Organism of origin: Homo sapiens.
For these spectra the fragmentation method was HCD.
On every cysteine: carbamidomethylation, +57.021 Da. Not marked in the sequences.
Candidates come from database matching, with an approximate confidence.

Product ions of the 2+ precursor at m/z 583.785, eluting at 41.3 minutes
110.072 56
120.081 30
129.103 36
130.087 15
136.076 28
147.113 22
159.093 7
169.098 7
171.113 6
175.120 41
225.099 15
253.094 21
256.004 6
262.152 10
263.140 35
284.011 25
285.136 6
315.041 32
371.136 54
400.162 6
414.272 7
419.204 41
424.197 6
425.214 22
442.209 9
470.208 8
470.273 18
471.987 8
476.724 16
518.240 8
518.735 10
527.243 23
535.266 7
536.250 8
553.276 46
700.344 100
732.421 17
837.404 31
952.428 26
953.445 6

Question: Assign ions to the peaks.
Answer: 175.120 -> y1, 262.152 -> y2, 425.214 -> y3, 553.276 -> y4, 700.344 -> y5, 837.404 -> y6, 419.204 -> y6^2, 952.428 -> y7, 476.724 -> y7^2, 527.243 -> y8^2, 535.266 -> y4-18, 536.250 -> y4-17, 518.240 -> y8-18^2, 518.735 -> y8-17^2, 225.099 -> int DH-28, 253.094 -> int DH, 285.136 -> int HF, 400.162 -> int DHF, 110.072 -> imm. H, 120.081 -> imm. F, 136.076 -> imm. Y

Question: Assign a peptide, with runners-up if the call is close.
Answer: LTDHFQYSR (confidence 99%)

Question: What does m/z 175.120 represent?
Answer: The identity of the m/z 175.120 peak is y1: the last residue (R), charge 1+.